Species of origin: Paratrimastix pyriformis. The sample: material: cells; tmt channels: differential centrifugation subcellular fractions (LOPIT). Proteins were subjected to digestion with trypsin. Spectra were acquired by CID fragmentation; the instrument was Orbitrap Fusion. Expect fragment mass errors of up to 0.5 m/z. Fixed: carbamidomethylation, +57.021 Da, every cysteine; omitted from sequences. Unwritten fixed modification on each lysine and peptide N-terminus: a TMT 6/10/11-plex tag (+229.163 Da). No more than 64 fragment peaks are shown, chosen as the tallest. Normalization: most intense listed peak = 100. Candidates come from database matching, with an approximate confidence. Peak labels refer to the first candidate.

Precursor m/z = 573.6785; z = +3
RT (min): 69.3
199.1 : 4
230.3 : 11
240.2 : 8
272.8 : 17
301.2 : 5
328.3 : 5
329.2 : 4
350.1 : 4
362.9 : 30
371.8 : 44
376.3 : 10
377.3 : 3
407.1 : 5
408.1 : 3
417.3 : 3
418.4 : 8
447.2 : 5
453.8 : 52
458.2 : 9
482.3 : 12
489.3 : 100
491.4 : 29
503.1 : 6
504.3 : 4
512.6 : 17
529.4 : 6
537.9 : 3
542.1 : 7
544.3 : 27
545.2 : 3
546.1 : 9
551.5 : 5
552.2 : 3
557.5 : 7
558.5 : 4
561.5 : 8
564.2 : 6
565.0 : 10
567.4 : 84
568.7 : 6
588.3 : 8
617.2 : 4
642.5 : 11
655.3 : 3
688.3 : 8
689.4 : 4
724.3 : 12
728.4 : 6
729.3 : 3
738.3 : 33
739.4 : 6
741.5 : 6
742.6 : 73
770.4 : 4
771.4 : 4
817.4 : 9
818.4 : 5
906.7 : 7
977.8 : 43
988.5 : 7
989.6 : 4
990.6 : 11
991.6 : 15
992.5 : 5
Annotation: y1 +K = 376.3; y2 +A = 447.2; y3 +P = 544.3; y3^2+ = 272.8; y5 +PT = 742.6; y5^2+ = 371.8; y8^2+ +PAA = 491.4; b1 +A = 301.2; b6 = 738.3; b7^2+ +P = 418.4; b8 +A = 906.7; b8^2+ = 453.8; b9 +A = 977.8; b9^2+ = 489.3; b10^2+ +P = 537.9; b11^2+ +T = 588.3; y5-H2O = 724.3; b7-H2O = 817.4; y8-H2O^2+ or b3-NH3 = 482.3; y1 isotope = 377.3; y3 isotope = 545.2; b6 isotope = 739.4; b7-H2O isotope = 818.4
Suggested sequence: ATPAPAPAAPTPAK
Confidence: almost certain, 99%
Not ruled out: none close
Elemental formula: C73[13C]8H133N17[15N]2O21; Monoisotopic mass: 1718.0133 Da; Source protein: Uncharacterized protein (PAPYR_10294, A0ABQ8UDI0); Residues whose order the peaks leave open: T2-A6